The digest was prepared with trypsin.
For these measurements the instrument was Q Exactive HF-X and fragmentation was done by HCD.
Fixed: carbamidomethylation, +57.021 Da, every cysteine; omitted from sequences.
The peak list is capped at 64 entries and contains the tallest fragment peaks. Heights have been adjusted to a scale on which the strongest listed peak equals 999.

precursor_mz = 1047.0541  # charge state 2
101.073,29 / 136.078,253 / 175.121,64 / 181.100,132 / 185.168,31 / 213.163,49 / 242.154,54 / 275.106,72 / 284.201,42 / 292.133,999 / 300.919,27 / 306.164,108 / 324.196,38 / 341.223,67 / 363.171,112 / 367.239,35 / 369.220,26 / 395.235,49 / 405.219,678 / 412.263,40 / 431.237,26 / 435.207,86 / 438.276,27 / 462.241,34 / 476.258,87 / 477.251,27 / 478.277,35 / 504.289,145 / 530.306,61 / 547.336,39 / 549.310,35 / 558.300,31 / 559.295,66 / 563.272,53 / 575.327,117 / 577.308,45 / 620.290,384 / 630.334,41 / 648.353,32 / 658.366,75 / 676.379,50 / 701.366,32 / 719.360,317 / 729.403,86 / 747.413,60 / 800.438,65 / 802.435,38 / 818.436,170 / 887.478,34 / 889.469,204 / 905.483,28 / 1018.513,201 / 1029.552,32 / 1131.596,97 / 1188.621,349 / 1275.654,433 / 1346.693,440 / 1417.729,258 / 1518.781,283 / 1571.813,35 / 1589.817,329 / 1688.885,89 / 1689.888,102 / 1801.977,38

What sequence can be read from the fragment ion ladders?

For the precursor at m/z 1047.0541 in charge state 2+, the neutral mass is 2092.094 Da.

With water plus a proton (19.018) as the starting point, the y ladder from the C-terminus reads:
y1 175.121: +156.103 = R
y2 306.164: +131.043 = M
y3 435.207: +129.043 = E
y4 563.272: +128.065 = Q
y5 620.290: +57.018 = G
y6 719.360: +99.070 = V
y8 889.469: +170.109 = a gap consistent with A + V, or G + L/I
y9 1018.513: +129.044 = E
y10 1131.596: +113.083 = L/I
y11 1188.621: +57.025 = G
y13 1346.693: +158.072 = a gap consistent with A + S, or G + T
y14 1417.729: +71.036 = A
y15 1518.781: +101.052 = T
y16 1589.817: +71.036 = A
y17 1688.885: +99.068 = V
y18 1801.977: +113.092 = L/I
MH+ - last y ion: 291.12 = a gap consistent with Q + Y

The b ions, taken from the N-terminus, build up from a proton (1.007):
b2 292.133: +291.126 = a gap consistent with Q + Y
b3 405.219: +113.086 = L/I
b4 504.289: +99.070 = V
b5 575.327: +71.038 = A
b6 676.379: +101.052 = T
b7 747.413: +71.034 = A
b9 905.483: +158.070 = a gap consistent with A + S, or G + T

Result: [291.126]LVATA[158.070]GLE[170.109]VGQEMR, incomplete where a mass is shown. Leu and Ile weigh the same, so both are written L.

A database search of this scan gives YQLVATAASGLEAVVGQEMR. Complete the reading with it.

Gap 291.126 -> YQ (291.122)
Gap 158.070 -> AS (158.069)
Gap 170.109 -> AV (170.106)
The peptide's calculated mass is 2092.062 Da.

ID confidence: almost certain
Peak identities: 101.073 [Q immonium]; 136.078 [Y immonium]; 175.121 [y1]; 185.168 [internal LV-28]; 213.163 [internal LV]; 242.154 [internal QL]; 275.106 [b2-17]; 284.201 [internal LVA]; 292.133 [b2]; 306.164 [y2]; 341.223 [internal QLV]; 405.219 [b3]; 412.263 [internal QLVA]; 435.207 [y3]; 504.289 [b4]; 547.336 [a5]; 558.300 [b5-17]; 563.272 [y4]; 575.327 [b5]; 620.290 [y5]; 658.366 [b6-18]; 676.379 [b6]; 719.360 [y6]; 729.403 [b7-18]; 747.413 [b7]; 800.438 [b8-18]; 887.478 [b9-18]; 889.469 [y8]; 905.483 [b9]; 1018.513 [y9]; 1131.596 [y10]; 1188.621 [y11]; 1346.693 [y13]; 1417.729 [y14]; 1518.781 [y15]; 1571.813 [y16-18]; 1589.817 [y16]; 1688.885 [y17]; 1689.888 [y17 13C]; 1801.977 [y18]